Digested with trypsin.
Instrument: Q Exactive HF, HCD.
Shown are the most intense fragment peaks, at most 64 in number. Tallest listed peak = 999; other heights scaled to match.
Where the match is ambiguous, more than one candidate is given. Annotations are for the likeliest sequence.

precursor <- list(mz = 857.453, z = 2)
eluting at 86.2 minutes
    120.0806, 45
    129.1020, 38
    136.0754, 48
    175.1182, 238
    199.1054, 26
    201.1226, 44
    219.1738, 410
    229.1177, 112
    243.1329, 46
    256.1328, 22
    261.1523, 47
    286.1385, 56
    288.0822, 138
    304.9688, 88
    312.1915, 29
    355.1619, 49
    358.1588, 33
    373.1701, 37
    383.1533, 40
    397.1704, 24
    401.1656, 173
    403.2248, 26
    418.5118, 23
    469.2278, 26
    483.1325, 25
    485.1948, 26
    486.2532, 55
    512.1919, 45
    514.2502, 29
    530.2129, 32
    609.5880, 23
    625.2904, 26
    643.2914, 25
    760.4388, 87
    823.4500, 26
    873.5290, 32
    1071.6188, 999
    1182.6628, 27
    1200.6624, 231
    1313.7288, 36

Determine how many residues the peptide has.
Length: 15 residues.

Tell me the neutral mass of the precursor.
The calculation (m/z − 1.00728) × 2 returns 1712.891 Da.

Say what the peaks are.
y1 at 175.1182 | int(PT) at 199.1054 | int(DL-CO) at 201.1226 | int(DL) at 229.1177 | int(LE) at 243.1329 | b3 at 286.1385 | int(GDD) at 288.0822 | int(PTL) at 312.1915 | int(DLE) at 358.1588 | a4 at 373.1701 | b4-H2O at 383.1533 | b4 at 401.1656 | y3 at 403.2248 | a5 at 486.2532 | b5 at 514.2502 | b6 at 643.2914 | y6 at 760.4388 | y7 at 873.5290 | y9 at 1071.6188 | y10-H2O at 1182.6628 | y10 at 1200.6624

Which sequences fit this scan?
LGDDLEPTLMLLLDR
Assignment confidence: near certain, 99%

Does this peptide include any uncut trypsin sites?
None.

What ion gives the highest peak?
The peak at m/z 1071.6188 is y9: the last 9 residues (PTLMLLLDR), charge 1+.

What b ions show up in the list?
b3, b4, b5 and b6.